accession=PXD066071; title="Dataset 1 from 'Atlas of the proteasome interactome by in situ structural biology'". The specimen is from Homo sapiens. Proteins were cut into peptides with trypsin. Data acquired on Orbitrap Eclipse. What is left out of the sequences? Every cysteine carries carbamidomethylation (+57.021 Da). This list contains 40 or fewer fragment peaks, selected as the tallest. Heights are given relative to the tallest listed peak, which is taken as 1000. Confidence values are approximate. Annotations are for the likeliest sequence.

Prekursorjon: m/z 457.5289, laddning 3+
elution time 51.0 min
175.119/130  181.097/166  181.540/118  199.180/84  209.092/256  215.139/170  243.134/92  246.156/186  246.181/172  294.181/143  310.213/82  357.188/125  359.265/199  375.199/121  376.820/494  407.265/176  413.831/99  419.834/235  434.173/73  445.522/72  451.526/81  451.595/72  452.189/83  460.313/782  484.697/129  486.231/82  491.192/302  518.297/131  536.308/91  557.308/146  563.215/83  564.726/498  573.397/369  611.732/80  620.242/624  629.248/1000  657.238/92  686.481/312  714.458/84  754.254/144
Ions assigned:
  175.119 y_1
  246.156 y_2
  375.199 y_3
  491.192 y_8++
  564.726 y_9++
  376.820 y_9+++
  629.248 y_10++
  419.834 y_10+++
  243.134 b_2
  357.188 y_3-H2O
  620.242 y_10-H2O++
  215.139 a_2
  451.526 p-H2O+++
Top hit: IEFPMPNEEAR and a calcium ion in place of two protons (+37.947 Da), position not fixed by the fragments
Confidence: probable